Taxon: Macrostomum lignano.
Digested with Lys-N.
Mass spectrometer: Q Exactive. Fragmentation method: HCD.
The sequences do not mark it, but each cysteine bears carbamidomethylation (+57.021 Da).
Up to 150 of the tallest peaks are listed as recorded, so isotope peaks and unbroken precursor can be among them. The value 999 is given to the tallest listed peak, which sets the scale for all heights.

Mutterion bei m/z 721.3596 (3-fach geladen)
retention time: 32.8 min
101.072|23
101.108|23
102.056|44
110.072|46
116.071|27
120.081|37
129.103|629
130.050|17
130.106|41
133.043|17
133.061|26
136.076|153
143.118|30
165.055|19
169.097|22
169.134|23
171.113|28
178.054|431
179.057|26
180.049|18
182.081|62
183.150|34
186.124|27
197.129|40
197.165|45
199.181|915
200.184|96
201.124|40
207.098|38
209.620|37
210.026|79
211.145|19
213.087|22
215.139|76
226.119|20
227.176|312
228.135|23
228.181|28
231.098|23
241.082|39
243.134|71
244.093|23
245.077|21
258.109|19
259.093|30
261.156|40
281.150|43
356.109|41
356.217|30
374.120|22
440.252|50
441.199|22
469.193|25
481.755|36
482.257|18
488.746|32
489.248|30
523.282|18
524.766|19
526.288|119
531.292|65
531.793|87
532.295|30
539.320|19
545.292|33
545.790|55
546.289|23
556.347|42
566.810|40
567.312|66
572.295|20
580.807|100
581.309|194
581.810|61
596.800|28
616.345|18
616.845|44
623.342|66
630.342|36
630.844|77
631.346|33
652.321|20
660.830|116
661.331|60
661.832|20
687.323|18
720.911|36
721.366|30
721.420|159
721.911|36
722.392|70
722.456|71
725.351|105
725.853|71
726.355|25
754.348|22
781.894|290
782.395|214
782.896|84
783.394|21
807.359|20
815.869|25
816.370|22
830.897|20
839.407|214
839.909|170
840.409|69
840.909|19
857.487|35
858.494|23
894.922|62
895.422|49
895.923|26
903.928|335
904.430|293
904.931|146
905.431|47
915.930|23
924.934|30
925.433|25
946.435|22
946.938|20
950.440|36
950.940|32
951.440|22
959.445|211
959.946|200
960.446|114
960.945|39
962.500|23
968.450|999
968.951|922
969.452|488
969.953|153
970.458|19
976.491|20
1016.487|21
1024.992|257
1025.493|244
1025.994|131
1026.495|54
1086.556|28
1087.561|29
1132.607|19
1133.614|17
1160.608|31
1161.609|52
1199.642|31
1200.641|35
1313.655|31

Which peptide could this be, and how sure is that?
1) LLEEDLEQTESRRQEVTS (99%)

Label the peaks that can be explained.
101.072 is Q immonium | 102.056 is E immonium | 199.181 is a2 | 200.184 is a2 M+1 | 201.124 is VT internal | 207.098 is y2 | 213.087 is TE-H2O internal | 215.139 is LE-CO internal | 227.176 is b2 | 228.181 is b2 M+1 | 231.098 is TE internal | 241.082 is EE-H2O internal | 243.134 is LE internal | 245.077 is ED internal | 258.109 is EQ internal | 259.093 is EE internal | 356.109 is EED-H2O internal | 356.217 is b3 | 374.120 is EED internal | 481.755 is y8^2 | 482.257 is y8^2 M+1 | 596.800 is y10^2 | 652.321 is y11-NH3^2 | 660.830 is y11^2 | 661.331 is y11^2 M+1 | 661.832 is y11^2 M+2 | 725.351 is y12^2 | 725.853 is y12^2 M+1 | 726.355 is y12^2 M+2 | 781.894 is y13^2 | 782.395 is y13^2 M+1 | 782.896 is y13^2 M+2 | 783.394 is y13^2 M+3 | 830.897 is y14-NH3^2 | 839.407 is y14^2 | 839.909 is y14^2 M+1 | 840.409 is y14^2 M+2 | 840.909 is y14^2 M+3 | 894.922 is y15-H2O^2 | 895.422 is y15-H2O^2 M+1 | 895.923 is y15-H2O^2 M+2 | 903.928 is y15^2 | 904.430 is y15^2 M+1 | 904.931 is y15^2 M+2 | 905.431 is y15^2 M+3 | 959.445 is y16-H2O^2 | 959.946 is y16-H2O^2 M+1 | 960.446 is y16-H2O^2 M+2 | 960.945 is y16-H2O^2 M+3 | 962.500 is y8 | 968.450 is y16^2 | 968.951 is y16^2 M+1 | 969.452 is y16^2 M+2 | 969.953 is y16^2 M+3 | 1024.992 is y17^2 | 1025.493 is y17^2 M+1 | 1025.994 is y17^2 M+2 | 1026.495 is y17^2 M+3

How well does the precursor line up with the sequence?
Theory gives m/z 721.3572; the error is then +3.3 ppm.

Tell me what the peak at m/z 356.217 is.
m/z 356.217 represents b3, namely the first 3 residues (LLE), charge 1+.